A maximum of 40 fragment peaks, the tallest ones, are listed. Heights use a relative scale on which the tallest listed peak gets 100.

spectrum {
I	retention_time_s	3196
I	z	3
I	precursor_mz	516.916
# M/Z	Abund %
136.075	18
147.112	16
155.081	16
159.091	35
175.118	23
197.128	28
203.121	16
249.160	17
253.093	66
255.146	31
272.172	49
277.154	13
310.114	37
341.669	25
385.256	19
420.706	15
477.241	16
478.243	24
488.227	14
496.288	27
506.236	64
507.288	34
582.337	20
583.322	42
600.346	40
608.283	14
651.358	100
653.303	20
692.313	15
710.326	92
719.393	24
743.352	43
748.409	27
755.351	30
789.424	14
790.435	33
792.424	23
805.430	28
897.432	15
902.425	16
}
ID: DHGPVFGPC[+57.0215]S[-18.0106]QLPR (prob. 80%)
Neutral mass: 1547.726 Da
Ions assigned:
- 710.326: b7
- 253.093: b2
- 506.236: b5
- 272.172: y2
- 310.114: b3
- 255.146: y2-NH3
- 496.288: y4-NH3
- 478.243: a5
- 175.118: y1
- 653.303: b6
- 582.337: y5
- 385.256: y3
- 692.313: b7-H2O
- 488.227: b5-H2O

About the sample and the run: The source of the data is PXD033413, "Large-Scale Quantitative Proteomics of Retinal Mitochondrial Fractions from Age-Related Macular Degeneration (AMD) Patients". Taxonomy: Homo sapiens. Conditions of this sample: material: retinal pigment epithelium, organelle-enriched fraction; clinical group: early AMD (Minnesota Grading System stage 2). The peptides come from proteins digested with trypsin. The instrument was Orbitrap Fusion Lumos.